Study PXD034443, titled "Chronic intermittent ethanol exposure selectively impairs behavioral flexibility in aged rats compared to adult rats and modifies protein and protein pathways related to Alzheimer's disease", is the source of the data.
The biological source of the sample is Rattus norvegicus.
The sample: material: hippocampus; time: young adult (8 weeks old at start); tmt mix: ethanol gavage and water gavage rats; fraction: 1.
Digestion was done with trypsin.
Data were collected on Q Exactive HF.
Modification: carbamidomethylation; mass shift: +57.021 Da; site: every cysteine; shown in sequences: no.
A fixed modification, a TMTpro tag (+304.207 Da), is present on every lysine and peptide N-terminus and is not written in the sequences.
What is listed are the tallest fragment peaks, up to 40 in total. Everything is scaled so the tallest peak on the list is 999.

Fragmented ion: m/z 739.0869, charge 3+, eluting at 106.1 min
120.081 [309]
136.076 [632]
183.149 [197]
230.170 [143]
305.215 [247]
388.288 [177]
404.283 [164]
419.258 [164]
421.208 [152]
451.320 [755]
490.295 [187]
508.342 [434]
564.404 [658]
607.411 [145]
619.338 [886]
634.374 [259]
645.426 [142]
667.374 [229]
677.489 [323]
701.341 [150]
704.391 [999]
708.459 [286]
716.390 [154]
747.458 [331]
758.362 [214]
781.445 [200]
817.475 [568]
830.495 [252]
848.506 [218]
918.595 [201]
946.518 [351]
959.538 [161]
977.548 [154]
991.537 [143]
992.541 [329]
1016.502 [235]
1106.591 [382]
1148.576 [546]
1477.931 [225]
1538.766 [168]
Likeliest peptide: VANDIESDINYLLK (very strong)
Elemental formula: C87[13C]14H165N19[15N]4O31 | Calculated mass: 2214.2393 Da | Precursor error: -0.2 ppm | Explained intensity: 43% | Backbone bonds with an ion: 8 of 13 | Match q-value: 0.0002 | Species: Rattus norvegicus | Neutral mass: 2214.239 Da
Fragment ions: 136.076 [imm Y]; 305.215 [whole tag]; 404.283 [b1+]; 451.320 [y1+]; 564.404 [y2+]; 677.489 [y3+]; 704.391 [b4+]; 817.475 [b5+]; 946.518 [b6+]; 1148.576 [b8+]; 1538.766 [b11+]